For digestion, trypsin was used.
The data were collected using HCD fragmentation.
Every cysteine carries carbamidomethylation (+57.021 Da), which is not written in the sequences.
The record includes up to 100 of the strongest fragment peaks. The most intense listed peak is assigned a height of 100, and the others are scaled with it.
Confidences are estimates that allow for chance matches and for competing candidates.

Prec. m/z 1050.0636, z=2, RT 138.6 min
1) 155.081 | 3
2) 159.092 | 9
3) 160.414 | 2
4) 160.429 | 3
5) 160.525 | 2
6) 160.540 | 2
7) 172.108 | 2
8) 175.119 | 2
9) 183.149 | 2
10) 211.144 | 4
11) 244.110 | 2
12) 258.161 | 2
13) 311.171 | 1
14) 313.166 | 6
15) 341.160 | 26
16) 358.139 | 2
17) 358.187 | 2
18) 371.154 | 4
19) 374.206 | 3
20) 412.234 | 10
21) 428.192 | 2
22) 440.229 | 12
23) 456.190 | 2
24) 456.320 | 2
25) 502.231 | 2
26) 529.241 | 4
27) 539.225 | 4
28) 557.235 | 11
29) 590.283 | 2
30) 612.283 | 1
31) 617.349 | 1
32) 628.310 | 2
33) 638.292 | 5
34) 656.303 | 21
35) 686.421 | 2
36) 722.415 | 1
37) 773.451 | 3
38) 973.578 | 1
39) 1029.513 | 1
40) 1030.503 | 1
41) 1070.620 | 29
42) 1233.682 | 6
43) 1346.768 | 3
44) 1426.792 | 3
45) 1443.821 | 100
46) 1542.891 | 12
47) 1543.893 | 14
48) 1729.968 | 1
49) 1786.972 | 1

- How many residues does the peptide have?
  19 residues long.

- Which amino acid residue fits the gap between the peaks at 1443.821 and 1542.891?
  The spacing of 99.070 matches valine (V), whose residue mass is 99.068.

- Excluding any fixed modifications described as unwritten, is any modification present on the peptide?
  No, none to report.

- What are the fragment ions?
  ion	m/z
int(PG)	155.081
imm(W)	159.092
y1+	175.119
int(PL-CO)	183.149
int(PL)	211.144
int(GW)	244.110
int(PGW)	341.160
b4+	371.154
int(PLY)	374.206
int(PGWV)	440.229
int(DPGW)	456.190
a5+	529.241
b5-H2O+	539.225
b5+	557.235
y11++	617.349
a6+	628.310
b6-H2O+	638.292
b6+	656.303
y6+	686.421
y13++	722.415
y7+	773.451
b9+	1029.513
y10+	1070.620
y11+	1233.682
y12+	1346.768
y13-NH3+	1426.792
y13+	1443.821
y14+	1542.891
y14+ iso1	1543.893

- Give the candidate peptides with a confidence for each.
  1. TDPGWVPLYPSISGLLVER, 99%

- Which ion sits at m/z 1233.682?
  That peak, m/z 1233.682, is y11+: the last 11 residues (YPSISGLLVER), charge 1+.

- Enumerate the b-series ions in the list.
  b4, b5, b6 and b9.